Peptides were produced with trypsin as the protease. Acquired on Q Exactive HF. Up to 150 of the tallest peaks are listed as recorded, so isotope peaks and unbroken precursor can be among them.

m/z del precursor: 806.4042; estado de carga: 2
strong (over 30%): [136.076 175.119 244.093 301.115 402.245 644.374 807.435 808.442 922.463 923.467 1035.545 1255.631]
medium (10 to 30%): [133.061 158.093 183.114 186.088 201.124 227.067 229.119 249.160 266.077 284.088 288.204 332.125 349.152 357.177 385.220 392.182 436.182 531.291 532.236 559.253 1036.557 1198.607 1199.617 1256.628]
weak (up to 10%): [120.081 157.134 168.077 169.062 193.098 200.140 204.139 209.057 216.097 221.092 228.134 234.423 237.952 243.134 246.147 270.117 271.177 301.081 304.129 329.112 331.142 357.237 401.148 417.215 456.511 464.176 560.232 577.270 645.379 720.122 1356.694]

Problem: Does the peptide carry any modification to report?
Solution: No, none.

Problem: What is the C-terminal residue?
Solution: The residue is arginine (R).

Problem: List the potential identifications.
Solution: IDQGYLDYLENLR, 0.99

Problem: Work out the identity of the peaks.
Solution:
  136.076 immonium Y
  158.093 y1-NH3
  175.119 y1
  186.088 int(QG)
  193.098 int(GY-CO)
  200.140 int(NL-CO)
  201.124 a2
  216.097 int(DQ-CO)
  221.092 int(GY)
  228.134 int(NL)
  229.119 b2
  243.134 int(LE)
  244.093 int(DQ)
  271.177 y2-NH3
  288.204 y2
  301.115 int(DQG)
  349.152 int(QGY)
  357.177 b3
  385.220 y3-NH3
  392.182 int(YLD)
  402.245 y3
  464.176 int(DQGY)
  531.291 y4
  559.253 b5-H2O
  560.232 b5-NH3
  577.270 b5
  644.374 y5
  645.379 y5 M+1
  922.463 y7
  923.467 y7 M+1
  1035.545 y8
  1036.557 y8 M+1
  1198.607 y9
  1199.617 y9 M+1
  1255.631 y10
  1256.628 y10 M+1